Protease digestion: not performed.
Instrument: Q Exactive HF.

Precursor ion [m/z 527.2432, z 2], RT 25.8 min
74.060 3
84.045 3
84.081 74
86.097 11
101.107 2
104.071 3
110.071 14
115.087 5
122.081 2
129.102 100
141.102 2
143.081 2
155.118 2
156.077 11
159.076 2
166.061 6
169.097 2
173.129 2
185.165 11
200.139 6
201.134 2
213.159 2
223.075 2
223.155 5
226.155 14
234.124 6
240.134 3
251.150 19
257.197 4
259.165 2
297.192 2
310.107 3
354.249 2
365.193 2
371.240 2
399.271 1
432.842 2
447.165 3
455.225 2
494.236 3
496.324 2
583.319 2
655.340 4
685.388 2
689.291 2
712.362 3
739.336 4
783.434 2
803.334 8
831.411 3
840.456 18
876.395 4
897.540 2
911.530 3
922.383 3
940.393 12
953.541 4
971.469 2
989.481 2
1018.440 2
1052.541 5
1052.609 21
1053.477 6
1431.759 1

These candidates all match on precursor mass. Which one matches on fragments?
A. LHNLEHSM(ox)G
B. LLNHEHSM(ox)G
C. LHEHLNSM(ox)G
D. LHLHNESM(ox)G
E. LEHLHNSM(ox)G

A, namely LHNLEHSM(ox)G. Matches among the b and y ions: 9 for A, 5 for B, 6 for C, 6 for D and 4 for E.

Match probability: 0.99
Annotation: 84.045 imm(E-H2O), 86.097 imm(L/I), 110.071 imm(H), 159.076 y2-CH4SO, 223.075 y2, 223.155 a2, 251.150 b2, 310.107 y3, 365.193 b3, 447.165 y4, 689.291 y6, 739.336 y7-CH4SO, 803.334 y7, 831.411 b7, 876.395 y8-CH4SO, 922.383 y8-H2O, 940.393 y8, 1053.477 precursor
Probable co-eluting peptide: VIKEKGLEH, 2+, precursor 526.81. Ions: 156.077 y1, 213.159 b2, 455.225 y4, 583.319 y5, 712.362 y6, 840.456 y7, 897.540 b8, 953.541 y8